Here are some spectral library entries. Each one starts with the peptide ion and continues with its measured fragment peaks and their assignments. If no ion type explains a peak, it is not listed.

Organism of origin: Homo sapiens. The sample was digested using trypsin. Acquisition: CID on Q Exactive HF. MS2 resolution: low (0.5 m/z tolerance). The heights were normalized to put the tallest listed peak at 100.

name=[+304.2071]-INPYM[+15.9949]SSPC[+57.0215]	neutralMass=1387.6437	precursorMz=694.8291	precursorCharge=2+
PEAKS
> 276.11 = 50 (y(2))
> 363.13 = 3 (y(3))
> 418.37 = 4 (b(1))
> 450.19 = 2 (y(4))
> 532.32 = 5 (b(2))
> 597.12 = 2 (y(5))
> 685.95 = 14 (p-H2O^2)
> 792.50 = 4 (b(4))
> 857.32 = 4 (y(7))
> 939.50 = 8 (b(5))
> 971.38 = 3 (y(8))
> 1026.53 = 4 (b(6))
> 1095.66 = 3 (b(7)-H2O)
> 1113.53 = 100 (b(7))
> 1114.53 = 17 (b(7)+i)
ID confidence: almost certain, 99%

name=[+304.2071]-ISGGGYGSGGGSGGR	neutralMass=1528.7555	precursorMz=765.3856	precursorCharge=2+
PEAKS
> 390.27 = 22 (a(1))
> 418.27 = 38 (b(1))
> 505.30 = 13 (b(2))
> 562.22 = 6 (b(3))
> 619.38 = 6 (b(4))
> 634.32 = 6 (y(8))
> 674.38 = 6 (y(9)-NH3)
> 691.31 = 11 (y(9))
> 756.48 = 43 (p-H2O^2)
> 839.44 = 15 (b(6))
> 896.49 = 7 (b(7))
> 911.36 = 6 (y(11))
> 968.37 = 9 (y(12))
> 983.48 = 7 (b(8))
> 1025.48 = 22 (y(13))
> 1079.48 = 16 (b(10)-H2O)
> 1097.55 = 6 (b(10))
> 1112.47 = 100 (y(14))
> 1113.46 = 14 (y(14)+i)
ID confidence: almost certain, 99%